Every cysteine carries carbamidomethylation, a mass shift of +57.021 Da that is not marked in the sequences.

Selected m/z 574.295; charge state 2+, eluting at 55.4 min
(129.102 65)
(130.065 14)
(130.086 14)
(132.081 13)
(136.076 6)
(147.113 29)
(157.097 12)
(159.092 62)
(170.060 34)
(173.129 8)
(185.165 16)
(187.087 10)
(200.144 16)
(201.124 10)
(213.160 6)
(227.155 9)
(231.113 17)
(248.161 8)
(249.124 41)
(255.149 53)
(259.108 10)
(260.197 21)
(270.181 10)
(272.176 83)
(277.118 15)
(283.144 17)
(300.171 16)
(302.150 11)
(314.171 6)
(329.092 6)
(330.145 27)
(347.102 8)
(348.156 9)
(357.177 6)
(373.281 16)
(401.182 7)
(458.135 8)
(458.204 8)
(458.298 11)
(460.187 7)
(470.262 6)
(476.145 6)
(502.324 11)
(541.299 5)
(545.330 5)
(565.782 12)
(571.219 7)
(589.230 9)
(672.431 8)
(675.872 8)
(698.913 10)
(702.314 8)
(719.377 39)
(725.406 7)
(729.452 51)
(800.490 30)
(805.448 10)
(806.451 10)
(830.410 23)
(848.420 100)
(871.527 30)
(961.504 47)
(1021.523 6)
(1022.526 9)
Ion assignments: {"147.113": "y1 +K", "260.197": "y2 +L", "373.281": "y3 +L", "502.324": "y4 +E", "719.377": "y6 +GC", "848.420": "y7 +E", "961.504": "y8 +L", "300.171": "b2 +WL", "129.102": "y1-H2O", "130.086": "y1-NH3", "830.410": "y7-H2O", "272.176": "a2", "565.782": "precursor-NH3++", "329.092": "internal EGC-H2O", "347.102": "internal EGC", "460.187": "internal LEGC", "476.145": "internal EGCE", "159.092": "immonium W"}
Match: WLEGCELLK (99%)
Modified residues: only the fixed ones
Elemental formula: C52H82N12O15S
Calculated mass: 1146.5743 Da
Bond coverage: 7 of 8
Protein match: Leucine--tRNA ligase (leuS, A0AA86E033)
Position in protein: 793-801
Taxon: Sulfurospirillum multivorans
Measured neutral mass: 1146.575 Da

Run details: Organisms in this study: Sulfurospirillum multivorans and Sulfurospirillum cavolei NBRC 109482. The sample: material: cells; extract: crude extract, short SDS gel cleanup. The sample was digested using trypsin. Run on Orbitrap Fusion, fragmented with HCD.